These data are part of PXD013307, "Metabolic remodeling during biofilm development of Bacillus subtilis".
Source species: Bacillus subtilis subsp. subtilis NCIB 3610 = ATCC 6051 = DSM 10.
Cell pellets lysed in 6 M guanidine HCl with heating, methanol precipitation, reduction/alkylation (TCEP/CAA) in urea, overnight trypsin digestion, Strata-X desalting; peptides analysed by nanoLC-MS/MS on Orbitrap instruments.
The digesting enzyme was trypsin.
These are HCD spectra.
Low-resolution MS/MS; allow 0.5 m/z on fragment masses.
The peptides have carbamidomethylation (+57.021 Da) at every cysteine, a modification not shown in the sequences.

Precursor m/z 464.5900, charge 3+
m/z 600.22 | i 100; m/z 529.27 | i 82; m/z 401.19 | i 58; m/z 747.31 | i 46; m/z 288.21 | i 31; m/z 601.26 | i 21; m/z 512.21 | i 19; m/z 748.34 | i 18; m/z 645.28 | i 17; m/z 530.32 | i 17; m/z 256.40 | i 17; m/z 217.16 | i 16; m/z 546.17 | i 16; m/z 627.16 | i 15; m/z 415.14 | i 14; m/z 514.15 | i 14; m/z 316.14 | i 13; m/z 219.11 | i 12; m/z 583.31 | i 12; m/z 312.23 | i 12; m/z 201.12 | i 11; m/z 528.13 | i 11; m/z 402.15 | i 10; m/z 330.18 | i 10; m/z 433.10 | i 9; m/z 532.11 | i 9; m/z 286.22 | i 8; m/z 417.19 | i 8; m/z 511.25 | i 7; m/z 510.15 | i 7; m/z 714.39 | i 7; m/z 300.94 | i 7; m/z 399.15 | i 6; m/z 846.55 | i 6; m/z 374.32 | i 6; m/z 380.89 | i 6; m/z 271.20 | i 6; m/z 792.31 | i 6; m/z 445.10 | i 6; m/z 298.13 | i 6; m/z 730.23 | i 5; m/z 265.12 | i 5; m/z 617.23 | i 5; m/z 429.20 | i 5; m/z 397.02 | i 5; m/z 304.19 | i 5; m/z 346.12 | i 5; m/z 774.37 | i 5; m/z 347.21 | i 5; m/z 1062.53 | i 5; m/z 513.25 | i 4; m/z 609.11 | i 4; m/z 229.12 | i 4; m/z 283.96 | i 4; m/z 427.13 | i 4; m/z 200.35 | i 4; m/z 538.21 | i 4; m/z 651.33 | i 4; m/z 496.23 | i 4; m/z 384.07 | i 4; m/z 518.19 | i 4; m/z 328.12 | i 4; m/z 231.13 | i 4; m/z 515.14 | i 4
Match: LSESEVFAQLIR
Assignment confidence: almost certain
Competing matches: none
Mass error: +1.8 ppm
Taxon: Bacillus subtilis
Neutral mass: 1390.748 Da
Ions assigned: b2 at 201.12 | y2-NH3 at 271.20 | y2 at 288.21 | b3-H2O at 312.23 | b3 at 330.18 | y6++ at 374.32 | b4-H2O at 399.15 | y3 at 401.19 | y3 isotope at 402.15 | b4 at 417.19 | b9++ at 496.23 | y4-H2O at 511.25 | y4-NH3 at 512.21 | y4-NH3 isotope at 513.25 | b5-H2O at 528.13 | y4 at 529.27 | y4 isotope at 530.32 | y9++ at 532.11 | b5 at 546.17 | y5-NH3 at 583.31 | y5 at 600.22 | y5 isotope at 601.26 | b6-H2O at 627.16 | b6 at 645.28 | y6 at 747.31 | y6 isotope at 748.34 | b7 at 792.31 | y7 at 846.55 | y9 at 1062.53